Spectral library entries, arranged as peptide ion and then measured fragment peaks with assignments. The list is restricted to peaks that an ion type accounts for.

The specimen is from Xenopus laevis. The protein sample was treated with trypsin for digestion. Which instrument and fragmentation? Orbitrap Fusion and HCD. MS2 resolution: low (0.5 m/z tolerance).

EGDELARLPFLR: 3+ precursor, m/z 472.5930
• 169.0 / 17 b2-H2O
• 175.1 / 32 y1
• 284.1 / 25 b3-H2O
• 401.5 / 20 y6++
• 435.2 / 20 y3
• 436.7 / 60 y7++
• 493.5 / 100 y8++
• 532.2 / 63 y4
• 533.2 / 27 y4 iso1
• 549.0 / 53 y9-H2O++
• 558.0 / 47 y9++
• 615.5 / 25 y10++
• 644.1 / 32 y11++
• 753.3 / 18 b7-H2O
• 754.3 / 8 b7-H2O iso1
• 784.5 / 3 y6-NH3
• 855.4 / 3 y7-NH3
Assignment confidence: 0.99